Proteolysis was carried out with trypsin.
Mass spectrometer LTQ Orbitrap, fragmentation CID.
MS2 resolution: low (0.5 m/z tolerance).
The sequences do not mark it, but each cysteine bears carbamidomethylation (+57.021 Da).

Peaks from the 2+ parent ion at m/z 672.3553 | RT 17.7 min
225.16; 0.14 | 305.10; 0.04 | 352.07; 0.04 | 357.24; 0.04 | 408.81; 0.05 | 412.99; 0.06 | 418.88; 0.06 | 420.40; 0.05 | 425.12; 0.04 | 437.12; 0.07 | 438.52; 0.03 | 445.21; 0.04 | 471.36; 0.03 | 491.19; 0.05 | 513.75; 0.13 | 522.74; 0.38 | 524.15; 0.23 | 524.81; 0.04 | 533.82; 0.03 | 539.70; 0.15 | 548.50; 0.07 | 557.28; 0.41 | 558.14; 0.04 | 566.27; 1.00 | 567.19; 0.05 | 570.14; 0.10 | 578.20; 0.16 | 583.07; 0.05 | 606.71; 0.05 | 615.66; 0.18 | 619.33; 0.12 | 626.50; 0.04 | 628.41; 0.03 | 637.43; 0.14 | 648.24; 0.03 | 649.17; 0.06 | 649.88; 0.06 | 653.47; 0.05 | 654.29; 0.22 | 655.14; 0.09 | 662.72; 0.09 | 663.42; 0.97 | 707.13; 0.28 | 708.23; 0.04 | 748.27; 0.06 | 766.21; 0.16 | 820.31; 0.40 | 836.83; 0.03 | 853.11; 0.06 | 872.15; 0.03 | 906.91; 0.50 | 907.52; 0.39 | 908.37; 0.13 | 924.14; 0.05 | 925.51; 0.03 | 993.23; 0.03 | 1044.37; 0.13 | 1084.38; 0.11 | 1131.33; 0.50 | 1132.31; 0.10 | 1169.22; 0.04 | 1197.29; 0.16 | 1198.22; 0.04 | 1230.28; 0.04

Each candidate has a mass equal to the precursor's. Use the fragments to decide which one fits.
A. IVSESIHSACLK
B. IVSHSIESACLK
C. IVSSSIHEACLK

IVSHSIESACLK, listed as B.

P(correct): 99%
Annotation:
437.12	b4
491.19	y4
513.75	y9-H2O^2
522.74	y9^2
524.15	b5
557.28	y10-H2O^2
566.27	y10^2
578.20	y5
615.66	y11^2
619.33	b6-H2O
637.43	b6
663.42	p-H2O^2
707.13	y6
708.23	y6+i
748.27	b7-H2O
766.21	b7
820.31	y7
907.52	y8
908.37	y8+i
1044.37	y9
1084.38	b10
1131.33	y10
1132.31	y10+i
1197.29	b11
1198.22	b11+i